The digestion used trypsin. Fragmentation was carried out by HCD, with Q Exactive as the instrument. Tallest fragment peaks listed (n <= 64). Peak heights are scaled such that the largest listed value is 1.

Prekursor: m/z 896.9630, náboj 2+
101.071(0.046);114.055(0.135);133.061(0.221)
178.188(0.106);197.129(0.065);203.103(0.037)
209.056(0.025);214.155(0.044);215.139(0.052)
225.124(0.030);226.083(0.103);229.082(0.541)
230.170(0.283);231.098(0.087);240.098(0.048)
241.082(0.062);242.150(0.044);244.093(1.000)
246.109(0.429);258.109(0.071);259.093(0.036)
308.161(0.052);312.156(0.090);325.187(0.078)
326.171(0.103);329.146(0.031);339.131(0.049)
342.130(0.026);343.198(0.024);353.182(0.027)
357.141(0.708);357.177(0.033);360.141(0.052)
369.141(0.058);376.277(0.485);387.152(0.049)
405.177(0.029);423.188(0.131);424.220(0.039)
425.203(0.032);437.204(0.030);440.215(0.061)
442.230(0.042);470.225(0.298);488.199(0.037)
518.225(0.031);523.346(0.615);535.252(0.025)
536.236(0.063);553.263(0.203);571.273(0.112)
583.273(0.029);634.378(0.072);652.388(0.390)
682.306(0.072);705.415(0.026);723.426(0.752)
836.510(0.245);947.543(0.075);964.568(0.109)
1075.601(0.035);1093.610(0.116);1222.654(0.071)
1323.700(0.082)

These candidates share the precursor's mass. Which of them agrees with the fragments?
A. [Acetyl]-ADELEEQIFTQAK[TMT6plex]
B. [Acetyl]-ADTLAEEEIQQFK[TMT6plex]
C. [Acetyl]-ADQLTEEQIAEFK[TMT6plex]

Answer: C ([Acetyl]-ADQLTEEQIAEFK[TMT6plex]).

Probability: 99%
Annotation: [(244.093, "internal DQ"), (723.426, "y4"), (357.141, "b3"), (523.346, "y2"), (229.082, "b2"), (376.277, "y1"), (652.388, "y3"), (470.225, "b4"), (230.170, "cleaved tag"), (836.510, "y5"), (553.263, "b5-H2O"), (114.055, "b1"), (1093.610, "y7"), (571.273, "b5"), (964.568, "y6"), (231.098, "internal TE"), (1323.700, "y9"), (325.187, "internal QLT-H2O"), (947.543, "y6-NH3"), (634.378, "y3-H2O"), (682.306, "b6-H2O"), (1222.654, "y8"), (258.109, "internal EQ"), (197.129, "internal LT-H2O"), (241.082, "internal EE-H2O"), (369.141, "internal EEQ-H2O"), (360.141, "internal TEE"), (215.139, "internal LT"), (339.131, "b3-H2O"), (387.152, "internal EEQ"), (240.098, "internal EQ-H2O"), (101.071, "imm Q"), (242.150, "internal QL"), (214.155, "internal QL-CO"), (442.230, "a4"), (488.199, "internal TEEQ"), (203.103, "internal TE-CO"), (259.093, "internal EE"), (1075.601, "y7-H2O"), (357.177, "internal DQL"), (329.146, "a3"), (705.415, "y4-H2O"), (342.130, "internal TEE-H2O"), (343.198, "internal QLT")]